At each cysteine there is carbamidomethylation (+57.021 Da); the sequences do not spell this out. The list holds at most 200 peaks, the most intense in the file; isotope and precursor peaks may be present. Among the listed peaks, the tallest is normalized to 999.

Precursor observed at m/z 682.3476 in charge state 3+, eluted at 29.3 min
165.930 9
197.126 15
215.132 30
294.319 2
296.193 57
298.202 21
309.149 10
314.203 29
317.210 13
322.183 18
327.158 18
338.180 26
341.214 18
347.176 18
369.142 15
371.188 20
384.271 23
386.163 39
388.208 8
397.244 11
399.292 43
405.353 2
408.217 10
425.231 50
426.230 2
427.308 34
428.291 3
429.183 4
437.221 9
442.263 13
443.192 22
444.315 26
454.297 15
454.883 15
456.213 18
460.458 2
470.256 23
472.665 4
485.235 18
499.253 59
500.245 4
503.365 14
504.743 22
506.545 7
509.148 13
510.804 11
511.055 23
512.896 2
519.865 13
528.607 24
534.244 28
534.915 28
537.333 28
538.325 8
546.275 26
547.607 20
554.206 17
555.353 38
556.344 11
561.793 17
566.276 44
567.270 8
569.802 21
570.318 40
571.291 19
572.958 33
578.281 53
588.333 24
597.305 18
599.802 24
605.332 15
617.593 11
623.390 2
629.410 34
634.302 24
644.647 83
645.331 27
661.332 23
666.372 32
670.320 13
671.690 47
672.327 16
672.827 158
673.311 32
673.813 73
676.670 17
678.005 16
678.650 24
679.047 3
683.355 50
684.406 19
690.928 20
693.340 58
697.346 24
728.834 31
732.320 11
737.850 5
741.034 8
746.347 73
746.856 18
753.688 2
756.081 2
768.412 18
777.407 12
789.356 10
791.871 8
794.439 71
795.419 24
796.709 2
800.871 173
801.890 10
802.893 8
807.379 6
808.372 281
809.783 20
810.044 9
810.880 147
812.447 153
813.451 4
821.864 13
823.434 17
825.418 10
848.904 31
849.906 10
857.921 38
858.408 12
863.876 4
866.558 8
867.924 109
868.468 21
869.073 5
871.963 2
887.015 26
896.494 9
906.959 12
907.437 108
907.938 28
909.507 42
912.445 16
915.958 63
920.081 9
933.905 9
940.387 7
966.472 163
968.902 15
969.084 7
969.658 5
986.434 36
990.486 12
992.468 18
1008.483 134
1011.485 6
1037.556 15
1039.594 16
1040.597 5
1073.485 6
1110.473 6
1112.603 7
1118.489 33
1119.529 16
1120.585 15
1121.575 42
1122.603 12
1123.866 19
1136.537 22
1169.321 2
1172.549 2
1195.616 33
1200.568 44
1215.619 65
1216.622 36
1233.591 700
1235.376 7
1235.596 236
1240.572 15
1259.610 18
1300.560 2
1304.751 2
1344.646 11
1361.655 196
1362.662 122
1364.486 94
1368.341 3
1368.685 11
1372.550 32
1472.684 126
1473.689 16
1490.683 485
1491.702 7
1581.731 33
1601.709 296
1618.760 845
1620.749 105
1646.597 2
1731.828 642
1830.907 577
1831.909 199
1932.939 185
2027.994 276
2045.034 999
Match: LTVLQEQPQTVDFAHYR
Estimated confidence: 0.99
Mods: none | Chemical formula: C92H141N25O28 | Calculated monoisotopic mass: 2044.0378 Da | Precursor mass error: -8.2 ppm | Intensity explained: 66% | Cleavages seen: 14 of 16 | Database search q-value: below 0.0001 | From protein: ATP synthase subunit d, mitochondrial (PDIGIT_LOCUS1398, A0A9W4XE41) | Residues: 44-60 | Species: Periconia digitata | Precursor neutral mass: 2044.021 Da | Order taken from the database: A14-H15, Y16-R17
Ion assignments: 338.180 (y2), 546.275 (y4), 693.340 (y5), 347.176 (y5++), 808.372 (y6), 907.437 (y7), 1008.483 (y8), 504.743 (y8++), 1136.537 (y9), 1233.591 (y10), 1361.655 (y11), 1490.683 (y12), 1618.760 (y13), 1731.828 (y14), 1830.907 (y15), 915.958 (y15++), 966.472 (y16++), 314.203 (b3), 555.353 (b5), 812.447 (b7), 909.507 (b8), 1037.556 (b9), 990.486 (y8-H2O), 1119.529 (y9-NH3), 1344.646 (y11-NH3), 672.327 (y11-H2O++), 672.827 (y11-NH3++), 1472.684 (y12-H2O), 1601.709 (y13-NH3), 800.871 (y13-H2O++), 857.921 (y14-NH3++), 906.959 (y15-H2O++), 197.126 (b2-H2O), 296.193 (b3-H2O), 537.333 (b5-H2O), 538.325 (b5-NH3), 666.372 (b6-H2O), 794.439 (b7-H2O), 795.419 (b7-NH3), 1120.585 (b10-H2O), 1121.575 (b10-NH3), 676.670 (precursor-NH3+++), 2045.034 (precursor), 341.214 (int(VLQ)), 371.188 (int(LQE)), 386.163 (int(QEQ)), 426.230 (int(PQTV)), 442.263 (int(TVLQ)), 470.256 (int(VLQE)), 813.451 (b7 M+1), 1362.662 (y11 M+1), 1473.689 (y12-H2O M+1), 1831.909 (y15 M+1)

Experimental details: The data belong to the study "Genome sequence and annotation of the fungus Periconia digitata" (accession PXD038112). Organism: Periconia digitata. Conditions of this sample: strain: Y3 (CNCM I-4278); material: mycelium. The digesting enzyme was trypsin. The peptides were measured on timsTOF Pro.